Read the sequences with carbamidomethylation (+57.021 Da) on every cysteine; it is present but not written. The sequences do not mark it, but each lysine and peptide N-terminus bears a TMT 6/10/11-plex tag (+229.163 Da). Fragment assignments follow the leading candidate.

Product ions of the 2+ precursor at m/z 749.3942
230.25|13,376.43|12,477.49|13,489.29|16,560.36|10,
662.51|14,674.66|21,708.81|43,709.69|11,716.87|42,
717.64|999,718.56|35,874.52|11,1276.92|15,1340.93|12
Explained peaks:
- 376.43: y1 +K
- 477.49: y2 +T
- 489.29: b2 +MQ
- 560.36: b3 +A
Ranking:
1) MQAM[Oxidation]ENATK | 90%
Modified residues: oxidation on M4
Share of listed intensity explained: 4%
Bonds covered: 4 of 8

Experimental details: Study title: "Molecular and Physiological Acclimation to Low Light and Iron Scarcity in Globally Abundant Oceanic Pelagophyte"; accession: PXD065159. In terms of species, the sample is from Pelagomonas calceolata. Experimental condition: strain: CCMP1756; material: cells; medium: Aquil synthetic seawater; mixed conditions: iron replete, deplete and resupply at high and low light, day and night, plus pooled reference; fraction: 9. Enzyme: trypsin. Tandem mass spectra were obtained on LTQ Orbitrap Velos by means of CID fragmentation. Low-resolution MS/MS; allow 0.5 m/z on fragment masses.